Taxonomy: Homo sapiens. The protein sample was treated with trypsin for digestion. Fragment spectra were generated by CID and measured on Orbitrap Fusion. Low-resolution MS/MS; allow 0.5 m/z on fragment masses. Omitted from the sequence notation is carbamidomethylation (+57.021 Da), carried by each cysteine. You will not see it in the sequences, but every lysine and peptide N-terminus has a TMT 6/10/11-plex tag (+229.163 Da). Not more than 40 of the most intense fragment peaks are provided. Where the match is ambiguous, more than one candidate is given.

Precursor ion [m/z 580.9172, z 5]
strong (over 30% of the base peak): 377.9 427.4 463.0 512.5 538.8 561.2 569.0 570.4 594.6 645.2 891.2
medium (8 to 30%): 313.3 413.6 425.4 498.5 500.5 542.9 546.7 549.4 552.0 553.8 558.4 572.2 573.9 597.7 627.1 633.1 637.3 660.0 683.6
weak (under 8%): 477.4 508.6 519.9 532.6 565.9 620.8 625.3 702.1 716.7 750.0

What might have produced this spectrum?
EEHEVAVLGAPHNPAPPTSTVIHIR
Posterior probability: 0.99

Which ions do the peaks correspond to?
425.4 -> y3 | 637.3 -> y5 | 413.6 -> y7^2+ | 561.2 -> y10^2+ | 645.2 -> y12^2+ | 702.1 -> y13^2+ | 546.7 -> y15^3+ | 570.4 -> y16^3+ | 660.0 -> y19^3+ | 683.6 -> y20^3+ | 716.7 -> y21^3+ | 625.3 -> b3 | 313.3 -> b3^2+ | 377.9 -> b4^2+ | 427.4 -> b5^2+ | 463.0 -> b6^2+ | 569.0 -> b8^2+ | 597.7 -> b9^2+ | 633.1 -> b10^2+ | 750.0 -> b12^2+ | 500.5 -> b12^3+ | 891.2 -> b15^2+ | 594.6 -> b15^3+ | 512.5 -> b7^2+ or y9^2+ | 538.8 -> b13^3+ or y4 | 627.1 -> y18^3+ or b16^3+

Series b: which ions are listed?
b3, b4, b5, b6, b8, b9, b10, b12 and b15.

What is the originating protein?
Interferon-induced transmembrane protein 3 (IFITM3, Q01628), residues 25 to 49.

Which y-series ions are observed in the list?
y3, y5, y7, y10, y12, y13, y15, y16, y19, y20 and y21.

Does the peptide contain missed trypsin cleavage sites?
None.